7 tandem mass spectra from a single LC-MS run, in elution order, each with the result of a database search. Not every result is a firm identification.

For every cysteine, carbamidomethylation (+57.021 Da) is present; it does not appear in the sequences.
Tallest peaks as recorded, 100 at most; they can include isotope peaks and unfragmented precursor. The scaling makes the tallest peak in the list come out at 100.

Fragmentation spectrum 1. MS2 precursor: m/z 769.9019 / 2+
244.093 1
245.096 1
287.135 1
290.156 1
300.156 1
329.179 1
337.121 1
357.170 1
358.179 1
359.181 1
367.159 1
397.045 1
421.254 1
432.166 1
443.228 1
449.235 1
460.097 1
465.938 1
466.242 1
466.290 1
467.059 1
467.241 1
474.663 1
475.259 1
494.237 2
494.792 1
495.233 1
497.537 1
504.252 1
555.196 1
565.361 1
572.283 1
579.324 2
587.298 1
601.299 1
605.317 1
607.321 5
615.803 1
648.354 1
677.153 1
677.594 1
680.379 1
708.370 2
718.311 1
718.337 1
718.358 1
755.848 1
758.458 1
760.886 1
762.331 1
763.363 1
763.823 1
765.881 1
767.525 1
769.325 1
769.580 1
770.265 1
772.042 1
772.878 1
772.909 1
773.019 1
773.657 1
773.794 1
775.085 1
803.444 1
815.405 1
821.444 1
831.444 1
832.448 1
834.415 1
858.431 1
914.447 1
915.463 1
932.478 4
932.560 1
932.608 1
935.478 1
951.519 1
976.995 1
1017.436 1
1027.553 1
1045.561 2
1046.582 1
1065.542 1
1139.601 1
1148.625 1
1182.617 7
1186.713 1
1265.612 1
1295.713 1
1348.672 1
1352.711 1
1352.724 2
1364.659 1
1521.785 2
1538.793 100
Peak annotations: nothing assigned
Candidates: not identified

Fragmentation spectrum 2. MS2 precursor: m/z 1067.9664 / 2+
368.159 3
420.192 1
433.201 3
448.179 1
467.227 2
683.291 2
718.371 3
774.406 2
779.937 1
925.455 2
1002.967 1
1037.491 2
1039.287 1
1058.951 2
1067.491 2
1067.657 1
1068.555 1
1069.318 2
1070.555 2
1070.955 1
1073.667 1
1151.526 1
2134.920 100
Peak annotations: 368.16 [b3] | 433.20 [y4] | 467.23 [b4] | 683.29 [b6] | 774.41 [y7] | 1058.95 [precursor-H2O²⁺] | 1151.53 [y10] | 2134.92 [precursor]
Candidates:
#1 GYFVSEDDADFDNVKNGDK (confidence 0.90)
Backbone bonds with an ion: 6 of 18; Protein: Isoleucine--tRNA ligase (ileS, A5FM29)

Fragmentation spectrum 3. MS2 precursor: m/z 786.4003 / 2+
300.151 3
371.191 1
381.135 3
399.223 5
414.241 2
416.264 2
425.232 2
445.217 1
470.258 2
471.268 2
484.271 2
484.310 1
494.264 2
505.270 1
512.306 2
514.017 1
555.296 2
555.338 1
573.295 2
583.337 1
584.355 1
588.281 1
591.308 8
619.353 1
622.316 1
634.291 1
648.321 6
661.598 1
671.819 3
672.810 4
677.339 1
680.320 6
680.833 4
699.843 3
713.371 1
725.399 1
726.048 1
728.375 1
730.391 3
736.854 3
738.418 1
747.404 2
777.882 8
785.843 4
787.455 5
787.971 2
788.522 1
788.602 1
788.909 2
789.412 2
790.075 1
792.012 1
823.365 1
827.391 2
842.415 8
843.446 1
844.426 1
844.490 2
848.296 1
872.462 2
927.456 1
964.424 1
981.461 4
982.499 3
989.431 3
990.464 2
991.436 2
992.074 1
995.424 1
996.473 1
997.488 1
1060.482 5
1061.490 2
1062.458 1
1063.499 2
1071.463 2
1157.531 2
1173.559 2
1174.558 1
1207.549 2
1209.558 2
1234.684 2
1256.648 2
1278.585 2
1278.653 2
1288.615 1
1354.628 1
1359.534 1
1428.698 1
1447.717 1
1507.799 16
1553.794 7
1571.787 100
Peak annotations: 371.19 [internal ADLA] | 399.22 [b4] | 484.31 [a5] | 494.26 [y4] | 512.31 [b5] | 573.30 [y5-H2O] | 583.34 [b6] | 591.31 [y5] | 648.32 [y12-CH4SO²⁺] | 671.82 [y12-NH3²⁺] | 680.32 [y12²⁺] | 728.38 [y6] | 730.39 [b7] | 736.85 [y13²⁺] | 777.88 [precursor-NH3²⁺] | 827.39 [b8-NH3] | 842.42 [y7] | 844.43 [b8] | 981.46 [b9] | 989.43 [y8] | 1060.48 [y9] | 1061.49 [y9 iso1] | 1173.56 [y10] | 1174.56 [y10 iso1] | 1288.62 [y11] | 1571.79 [precursor]
Candidates:
#1 VLADLAM[Oxidation]NHPEAFK (confidence 0.99)
Backbone bonds with an ion: 10 of 13; Protein: Large ribosomal subunit protein bL20 (rplT, A5FP04)

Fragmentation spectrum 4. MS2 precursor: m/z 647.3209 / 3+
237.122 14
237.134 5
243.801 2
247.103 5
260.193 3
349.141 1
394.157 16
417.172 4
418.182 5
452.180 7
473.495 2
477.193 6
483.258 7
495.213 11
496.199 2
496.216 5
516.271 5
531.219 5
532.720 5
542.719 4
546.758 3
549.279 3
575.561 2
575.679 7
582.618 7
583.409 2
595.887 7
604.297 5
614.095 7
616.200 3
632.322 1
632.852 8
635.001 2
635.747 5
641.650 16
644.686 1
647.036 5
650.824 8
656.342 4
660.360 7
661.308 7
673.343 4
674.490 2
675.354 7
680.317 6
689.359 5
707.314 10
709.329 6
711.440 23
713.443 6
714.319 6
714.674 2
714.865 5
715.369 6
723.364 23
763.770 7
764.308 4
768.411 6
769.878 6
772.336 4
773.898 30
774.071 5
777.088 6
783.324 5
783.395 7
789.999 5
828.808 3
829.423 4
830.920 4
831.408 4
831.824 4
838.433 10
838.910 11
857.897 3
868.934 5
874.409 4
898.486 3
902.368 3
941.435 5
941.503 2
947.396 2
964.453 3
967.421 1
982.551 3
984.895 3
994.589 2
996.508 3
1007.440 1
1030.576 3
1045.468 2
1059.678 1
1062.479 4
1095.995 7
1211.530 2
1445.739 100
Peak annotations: 237.12 [a2] | 247.10 [b2-H2O] | 260.19 [y2] | 394.16 [b3] | 477.19 [b4-H2O] | 495.21 [b4] | 496.22 [b4 iso1] | 516.27 [y14³⁺] | 531.22 [internal PGFDN] | 641.65 [precursor-NH3³⁺] | 711.44 [y6] | 714.87 [y13-NH3²⁺] | 715.37 [y13-NH3²⁺ iso1] | 723.36 [y13²⁺] | 773.90 [y14²⁺] | 829.42 [y15-H2O²⁺] | 838.43 [y15²⁺] | 898.49 [y8-NH3] | 1445.74 [y13]
Candidates:
#1 TYETPGFDNGFPPKEIK (confidence 0.90)
Backbone bonds with an ion: 5 of 16; Protein: Lipoprotein (SAMN05444388_101765, A0A1M5H9Y4)

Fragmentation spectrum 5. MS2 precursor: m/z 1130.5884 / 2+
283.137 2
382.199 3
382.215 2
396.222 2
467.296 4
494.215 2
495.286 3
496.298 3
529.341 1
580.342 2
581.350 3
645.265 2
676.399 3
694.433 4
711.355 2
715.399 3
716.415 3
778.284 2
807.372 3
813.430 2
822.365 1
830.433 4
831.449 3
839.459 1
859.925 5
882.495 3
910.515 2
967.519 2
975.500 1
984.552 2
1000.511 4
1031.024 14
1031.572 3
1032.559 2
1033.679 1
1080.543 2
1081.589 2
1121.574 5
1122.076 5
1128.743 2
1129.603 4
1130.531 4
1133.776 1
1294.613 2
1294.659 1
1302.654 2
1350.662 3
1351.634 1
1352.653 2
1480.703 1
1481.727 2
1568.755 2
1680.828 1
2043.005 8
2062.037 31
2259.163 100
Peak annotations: nothing assigned
Candidates: not identified

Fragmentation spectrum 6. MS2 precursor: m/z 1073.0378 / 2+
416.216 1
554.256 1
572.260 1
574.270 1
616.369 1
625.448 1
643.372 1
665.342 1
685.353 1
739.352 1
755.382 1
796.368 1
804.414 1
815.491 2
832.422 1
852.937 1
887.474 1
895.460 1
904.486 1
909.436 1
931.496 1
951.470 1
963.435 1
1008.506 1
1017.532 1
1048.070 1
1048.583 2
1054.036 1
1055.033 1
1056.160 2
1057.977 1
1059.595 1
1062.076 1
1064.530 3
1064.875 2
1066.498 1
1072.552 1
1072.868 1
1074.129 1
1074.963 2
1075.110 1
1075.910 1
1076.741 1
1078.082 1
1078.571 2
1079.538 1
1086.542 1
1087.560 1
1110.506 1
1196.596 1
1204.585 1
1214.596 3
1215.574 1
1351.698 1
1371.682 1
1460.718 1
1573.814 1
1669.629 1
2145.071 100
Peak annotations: 554.26 [b6-H2O] | 572.26 [b6] | 685.35 [b7] | 796.37 [y8] | 832.42 [b8] | 909.44 [y9] | 931.50 [b9] | 1064.53 [precursor-NH3²⁺] | 1196.60 [y12-H2O] | 1214.60 [y12] | 1460.72 [y14] | 1573.81 [y15] | 2145.07 [precursor]
Candidates:
#1 SGGEIQLFVPAHLGYGSNGNK (confidence 0.60)

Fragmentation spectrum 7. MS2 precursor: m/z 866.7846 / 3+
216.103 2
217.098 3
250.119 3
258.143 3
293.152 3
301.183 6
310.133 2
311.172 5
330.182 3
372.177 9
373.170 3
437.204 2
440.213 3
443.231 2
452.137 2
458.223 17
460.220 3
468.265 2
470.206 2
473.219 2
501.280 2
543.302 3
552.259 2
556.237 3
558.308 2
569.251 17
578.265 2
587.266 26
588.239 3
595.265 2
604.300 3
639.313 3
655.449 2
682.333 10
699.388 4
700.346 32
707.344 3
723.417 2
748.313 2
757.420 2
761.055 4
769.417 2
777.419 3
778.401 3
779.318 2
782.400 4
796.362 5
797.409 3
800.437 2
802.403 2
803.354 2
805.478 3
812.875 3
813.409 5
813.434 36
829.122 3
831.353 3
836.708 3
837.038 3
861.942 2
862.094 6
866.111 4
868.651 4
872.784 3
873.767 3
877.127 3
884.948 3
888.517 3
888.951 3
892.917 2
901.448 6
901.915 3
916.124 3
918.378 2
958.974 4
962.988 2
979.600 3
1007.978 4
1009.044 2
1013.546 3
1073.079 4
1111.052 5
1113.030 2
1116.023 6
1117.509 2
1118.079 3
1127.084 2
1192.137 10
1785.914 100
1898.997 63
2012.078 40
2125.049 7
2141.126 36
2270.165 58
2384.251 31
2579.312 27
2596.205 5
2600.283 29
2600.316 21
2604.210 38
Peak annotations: 258.14 [y2-NH3] | 301.18 [a3] | 311.17 [b3-H2O] | 372.18 [internal LEE] | 440.21 [b4-H2O] | 458.22 [b4] | 556.24 [internal PNNTE] | 569.25 [b5-H2O] | 587.27 [b5] | 682.33 [b6-H2O] | 700.35 [b6] | 757.42 [y6] | 813.43 [b7] | 884.95 [y15-NH3²⁺] | 1192.14 [y20²⁺] | 1785.91 [y15] | 1899.00 [y16] | 2012.08 [y17] | 2141.13 [y18] | 2270.17 [y19]
Candidates:
#1 NTLEEILPNNTELVFNQKPEQK (confidence 0.90)
Backbone bonds with an ion: 7 of 21; Protein: Cu+-exporting ATPase (SAMN05444388_105279, A0A1M5P983)

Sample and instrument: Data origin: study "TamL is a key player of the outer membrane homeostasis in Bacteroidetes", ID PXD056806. Sample: Flavobacterium johnsoniae. Recorded for this sample: medium: CYE medium. The protease here was trypsin. Tandem mass spectra were obtained on timsTOF Pro.